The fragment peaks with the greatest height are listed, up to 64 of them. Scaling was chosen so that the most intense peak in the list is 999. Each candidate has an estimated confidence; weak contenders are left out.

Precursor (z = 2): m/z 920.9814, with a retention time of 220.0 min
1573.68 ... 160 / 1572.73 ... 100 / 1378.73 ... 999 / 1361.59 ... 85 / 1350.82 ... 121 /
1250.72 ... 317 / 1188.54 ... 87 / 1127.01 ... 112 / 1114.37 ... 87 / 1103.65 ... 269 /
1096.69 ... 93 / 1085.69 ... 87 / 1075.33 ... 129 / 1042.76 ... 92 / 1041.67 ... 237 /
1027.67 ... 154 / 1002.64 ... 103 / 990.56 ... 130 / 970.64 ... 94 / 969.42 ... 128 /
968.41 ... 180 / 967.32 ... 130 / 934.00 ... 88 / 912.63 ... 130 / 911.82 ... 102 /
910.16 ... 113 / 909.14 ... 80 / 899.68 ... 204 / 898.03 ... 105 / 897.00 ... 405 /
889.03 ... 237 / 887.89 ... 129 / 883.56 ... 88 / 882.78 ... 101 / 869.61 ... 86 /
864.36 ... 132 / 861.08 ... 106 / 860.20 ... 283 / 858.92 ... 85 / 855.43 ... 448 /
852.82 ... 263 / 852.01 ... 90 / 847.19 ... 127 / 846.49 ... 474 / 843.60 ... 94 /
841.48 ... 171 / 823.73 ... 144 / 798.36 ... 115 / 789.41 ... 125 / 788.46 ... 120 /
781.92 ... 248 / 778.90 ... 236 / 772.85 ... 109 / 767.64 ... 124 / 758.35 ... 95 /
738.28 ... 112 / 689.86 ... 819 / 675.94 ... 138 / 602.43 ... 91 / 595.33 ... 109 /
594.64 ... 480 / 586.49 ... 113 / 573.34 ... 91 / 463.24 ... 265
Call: [+229.1629]-FRC[+57.0215]PEALFQPSFL (prob. 0.50); [+229.1629]-FRC[+57.0215]PEAIFQPSFL (prob. 0.50)
Precursor neutral mass: 1839.948 Da
Peak labels under the best match:
1573.68 ... 160 [?] / 1572.73 ... 100 [?] / 1378.73 ... 999 [b_9] / 1361.59 ... 85 [?] / 1350.82 ... 121 [?] /
1250.72 ... 317 [b_8] / 1188.54 ... 87 [?] / 1127.01 ... 112 [?] / 1114.37 ... 87 [?] / 1103.65 ... 269 [b_7] /
1096.69 ... 93 [?] / 1085.69 ... 87 [b_7-H2O] / 1075.33 ... 129 [?] / 1042.76 ... 92 [?] / 1041.67 ... 237 [?] /
1027.67 ... 154 [?] / 1002.64 ... 103 [?] / 990.56 ... 130 [b_6] / 970.64 ... 94 [?] / 969.42 ... 128 [?] /
968.41 ... 180 [?] / 967.32 ... 130 [?] / 934.00 ... 88 [?] / 912.63 ... 130 [?] / 911.82 ... 102 [?] /
910.16 ... 113 [?] / 909.14 ... 80 [?] / 899.68 ... 204 [?] / 898.03 ... 105 [?] / 897.00 ... 405 [?] /
889.03 ... 237 [?] / 887.89 ... 129 [?] / 883.56 ... 88 [?] / 882.78 ... 101 [?] / 869.61 ... 86 [?] /
864.36 ... 132 [?] / 861.08 ... 106 [?] / 860.20 ... 283 [?] / 858.92 ... 85 [?] / 855.43 ... 448 [b_12^2] /
852.82 ... 263 [?] / 852.01 ... 90 [?] / 847.19 ... 127 [?] / 846.49 ... 474 [b_12-H2O^2] / 843.60 ... 94 [?] /
841.48 ... 171 [?] / 823.73 ... 144 [?] / 798.36 ... 115 [?] / 789.41 ... 125 [?] / 788.46 ... 120 [?] /
781.92 ... 248 [?] / 778.90 ... 236 [?] / 772.85 ... 109 [?] / 767.64 ... 124 [?] / 758.35 ... 95 [?] /
738.28 ... 112 [?] / 689.86 ... 819 [b_9^2] / 675.94 ... 138 [?] / 602.43 ... 91 [?] / 595.33 ... 109 [?] /
594.64 ... 480 [?] / 586.49 ... 113 [?] / 573.34 ... 91 [y_5-H2O] / 463.24 ... 265 [y_4]

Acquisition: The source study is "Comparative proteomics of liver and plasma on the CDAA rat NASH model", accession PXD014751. This one is from Rattus norvegicus. The proteins underwent trypsin digestion. The mass spectrometer used was Orbitrap Fusion Lumos, with CID as the fragmentation method. The fragment scans are low resolution (about ±0.5 m/z).